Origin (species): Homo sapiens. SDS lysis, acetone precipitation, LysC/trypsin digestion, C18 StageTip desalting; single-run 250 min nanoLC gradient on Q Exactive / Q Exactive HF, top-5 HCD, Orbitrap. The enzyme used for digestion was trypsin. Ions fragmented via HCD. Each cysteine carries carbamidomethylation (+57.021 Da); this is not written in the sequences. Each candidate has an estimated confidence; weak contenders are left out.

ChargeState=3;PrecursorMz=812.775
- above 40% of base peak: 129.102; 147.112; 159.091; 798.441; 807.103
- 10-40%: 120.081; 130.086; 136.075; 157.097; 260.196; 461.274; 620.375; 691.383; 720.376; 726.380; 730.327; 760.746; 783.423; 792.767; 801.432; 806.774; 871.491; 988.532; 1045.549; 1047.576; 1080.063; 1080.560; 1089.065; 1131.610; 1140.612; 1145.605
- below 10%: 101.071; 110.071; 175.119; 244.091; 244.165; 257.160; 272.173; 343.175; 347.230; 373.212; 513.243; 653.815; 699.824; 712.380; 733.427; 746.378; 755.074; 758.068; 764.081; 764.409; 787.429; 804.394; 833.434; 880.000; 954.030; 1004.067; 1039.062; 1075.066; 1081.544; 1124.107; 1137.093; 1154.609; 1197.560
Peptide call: [Carbamyl]-LWSTFHRPELVRPALENSLK - 0.99
Molecular formula: C111H174N32O30; Monoisotopic mass: 2435.3074 Da; Intensity explained: 70%; Bonds covered: 11 of 19; Observed mass: 2435.303 Da; Residues the ladder does not order: T4-F5, H6-R7, P8-E9, L10-R12, P13-E16
Fragment annotation: immonium H at 110.071, immonium F at 120.081, a1 at 129.102, y1-NH3 at 130.086, y1 at 147.112, b1 at 157.097, immonium W at 159.091, int EN at 244.091, y2 at 260.196, b2 at 343.175, y3 at 347.230, y4 at 461.274, b4-H2O at 513.243, y11^2 at 620.375, y13^2 at 733.427, y19^3 at 760.746, b12^2 at 783.423, parent-H2O^3 at 806.774, parent-NH3^3 at 807.103, y8 at 871.491, y15^2 at 880.000, b16^2 at 988.532, y17^2 at 1004.067, y18-NH3^2 at 1039.062, b17^2 at 1045.549, y18^2 at 1047.576, b18-H2O^2 at 1080.063, b18-NH3^2 at 1080.560, b18^2 at 1089.065, y19-H2O^2 at 1131.610, b19-NH3^2 at 1137.093, y19^2 at 1140.612, b19^2 at 1145.605, b9 at 1197.560